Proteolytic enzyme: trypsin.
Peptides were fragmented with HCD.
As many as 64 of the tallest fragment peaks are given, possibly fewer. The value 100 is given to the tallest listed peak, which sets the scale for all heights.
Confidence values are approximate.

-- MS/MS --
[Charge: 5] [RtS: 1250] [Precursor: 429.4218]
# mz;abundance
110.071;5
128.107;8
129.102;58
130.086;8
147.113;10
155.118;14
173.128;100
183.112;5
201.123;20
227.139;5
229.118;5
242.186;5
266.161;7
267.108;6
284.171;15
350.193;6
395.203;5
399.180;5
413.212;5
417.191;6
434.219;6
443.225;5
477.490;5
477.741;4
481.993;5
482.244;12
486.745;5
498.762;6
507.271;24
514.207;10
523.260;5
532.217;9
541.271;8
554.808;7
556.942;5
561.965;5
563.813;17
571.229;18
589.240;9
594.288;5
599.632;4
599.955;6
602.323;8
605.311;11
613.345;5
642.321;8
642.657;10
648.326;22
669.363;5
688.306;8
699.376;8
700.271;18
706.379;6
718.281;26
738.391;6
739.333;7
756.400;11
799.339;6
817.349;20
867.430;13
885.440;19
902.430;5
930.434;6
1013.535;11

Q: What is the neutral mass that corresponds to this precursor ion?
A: The neutral mass is 2142.073 Da, from (m/z − 1.00728) × 5.

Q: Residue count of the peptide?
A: Peptide length = 18 residues.

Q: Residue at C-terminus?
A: Lysine, symbol K.

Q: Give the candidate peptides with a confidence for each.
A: {"TVEMRDGEVIKESKQEHK": "99%"}

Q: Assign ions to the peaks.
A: y1 = 147.11, y2 = 284.17, y3 = 413.21, y4 = 541.27, y5 = 669.36, y6 = 756.40, y7 = 885.44, y7++ = 443.23, y8 = 1013.54, y8++ = 507.27, y9++ = 563.81, y10++ = 613.35, y12++ = 706.38, y15+++ = 605.31, y16+++ = 648.33, b2 = 201.12, y1-H2O = 129.10, y1-NH3 = 130.09, y2-H2O = 266.16, y3-H2O = 395.20, y4-H2O = 523.26, y6-H2O = 738.39, y7-H2O = 867.43, y7-H2O++ = 434.22, y8-NH3++ = 498.76, y9-H2O++ = 554.81, b2-H2O = 183.11, a2 = 173.13, internal-VE = 229.12, internal-IK = 242.19, internal-EH = 267.11, internal-EMR-H2O = 399.18, internal-EMR = 417.19, internal-EMRD = 532.22, immonium H = 110.07

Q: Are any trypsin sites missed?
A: Total missed: 3 (after R5, K11 and K14).

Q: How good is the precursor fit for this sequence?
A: The m/z should be 429.4221 in theory, so the error is -0.6 ppm.

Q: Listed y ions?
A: y1, y2, y3, y4, y5, y6, y7, y8, y9, y10, y12, y15 and y16.